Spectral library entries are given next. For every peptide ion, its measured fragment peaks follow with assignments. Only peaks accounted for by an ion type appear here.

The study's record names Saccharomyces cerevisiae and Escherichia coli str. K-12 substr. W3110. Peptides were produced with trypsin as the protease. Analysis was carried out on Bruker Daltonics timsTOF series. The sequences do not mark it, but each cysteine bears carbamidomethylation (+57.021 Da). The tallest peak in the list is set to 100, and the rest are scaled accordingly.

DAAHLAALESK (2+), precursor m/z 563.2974
234.1442 16 y2
251.1480 9 int HL
345.1779 17 y3-H2O
367.1746 11 a4
393.2235 21 int AAHL
395.1660 66 b4
508.2506 40 b5
547.3066 18 y5
579.2869 30 b6
600.3309 9 y6-H2O
618.3447 58 y6
632.3098 12 b7-H2O
650.3235 100 b7
713.4129 10 y7-H2O
731.4293 60 y7
763.4078 26 b8
868.4893 58 y8
892.4472 23 b9
939.5258 16 y9
1010.5540 14 y10
1125.5880 54 p
Chance of being right: 0.99

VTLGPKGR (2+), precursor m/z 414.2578
232.1403 5 y2
283.1763 4 int GPK
360.2329 18 y3
440.2637 14 y4-NH3
457.2868 17 y4
497.2795 21 y5-NH3
514.3087 100 y5
610.3705 6 y6-NH3
627.3923 36 y6
711.4100 5 y7-NH3
728.4376 31 y7
Chance of being right: 0.99